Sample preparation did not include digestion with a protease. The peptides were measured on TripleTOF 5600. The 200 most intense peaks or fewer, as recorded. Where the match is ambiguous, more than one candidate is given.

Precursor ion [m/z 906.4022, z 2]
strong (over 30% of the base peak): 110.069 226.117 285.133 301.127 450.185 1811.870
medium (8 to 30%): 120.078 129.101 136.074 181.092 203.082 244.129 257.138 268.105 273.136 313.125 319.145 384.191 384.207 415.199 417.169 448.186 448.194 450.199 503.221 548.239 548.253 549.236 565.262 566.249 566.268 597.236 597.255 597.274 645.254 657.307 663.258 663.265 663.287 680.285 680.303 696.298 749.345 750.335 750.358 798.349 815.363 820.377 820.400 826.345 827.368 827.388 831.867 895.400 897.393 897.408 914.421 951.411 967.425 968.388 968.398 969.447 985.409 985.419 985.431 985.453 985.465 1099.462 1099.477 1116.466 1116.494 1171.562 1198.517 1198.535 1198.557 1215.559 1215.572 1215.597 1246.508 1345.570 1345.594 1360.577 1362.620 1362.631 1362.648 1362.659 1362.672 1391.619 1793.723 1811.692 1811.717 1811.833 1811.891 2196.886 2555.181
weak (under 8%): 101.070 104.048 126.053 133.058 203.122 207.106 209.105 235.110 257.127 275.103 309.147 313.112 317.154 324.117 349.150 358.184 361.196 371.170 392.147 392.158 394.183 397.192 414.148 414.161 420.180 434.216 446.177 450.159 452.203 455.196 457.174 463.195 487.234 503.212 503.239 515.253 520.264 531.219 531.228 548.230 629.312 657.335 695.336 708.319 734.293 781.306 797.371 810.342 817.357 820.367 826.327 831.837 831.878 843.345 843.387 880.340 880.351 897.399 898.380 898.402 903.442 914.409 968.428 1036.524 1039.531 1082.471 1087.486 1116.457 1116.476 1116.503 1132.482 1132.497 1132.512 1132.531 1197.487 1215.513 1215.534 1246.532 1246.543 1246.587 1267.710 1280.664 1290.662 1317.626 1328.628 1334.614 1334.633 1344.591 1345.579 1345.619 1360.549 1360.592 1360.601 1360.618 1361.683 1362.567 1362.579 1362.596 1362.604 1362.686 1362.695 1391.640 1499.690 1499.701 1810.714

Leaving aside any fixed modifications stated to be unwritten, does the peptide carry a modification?
Yes, the peptide bears cyclisation to pyroglutamate on the N-terminus.

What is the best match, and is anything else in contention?
[Gln->pyro-Glu]-QPDKNNYAAMVFHYM
Match confidence: high

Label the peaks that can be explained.
101.07: imm Q
110.07: imm H
120.08: imm F
136.07: imm Y
181.09: a(2)
313.13: y(2)
324.12: b(3)
349.15: int NYA
384.21: int VFH
392.16: int NNY
420.18: int NYAA
434.22: b(4)-H2O
448.19: int FHY
450.19: y(3)
452.20: b(4)
463.20: int NNYA
548.25: b(5)-H2O
549.24: b(5)-NH3
566.25: b(5)
597.26: y(4)
663.27: b(6)-NH3
680.30: b(6)
696.30: y(5)
750.34: b(13)++
815.36: a(7)
826.35: b(7)-NH3
827.37: y(6)
831.87: b(14)++
843.35: b(7)
897.39: precursor-H2O++
898.38: y(7)
914.41: b(8)
967.43: b(9)-H2O
968.40: b(9)-NH3
968.43: b(9)-H2O isotope
969.45: y(8)
985.43: b(9)
1099.46: b(10)-NH3
1116.47: b(10)
1132.50: y(9)
1197.49: b(11)-H2O
1198.52: b(11)-NH3
1215.53: b(11)
1246.51: y(10)
1334.61: a(12)
1344.59: b(12)-H2O
1345.58: b(12)-H2O isotope
1345.59: b(12)-NH3
1360.58: y(11)
1362.62: b(12)
1499.69: b(13)

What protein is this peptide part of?
Voltage-gated hydrogen channel 1 (HVCN1, Q96D96), residues 128 to 142.

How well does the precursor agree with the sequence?
A theoretical m/z of 906.3976 puts the error at +5.0 ppm.

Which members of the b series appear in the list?
b3, b4, b5, b6, b7, b8, b9, b10, b11, b12, b13 and b14.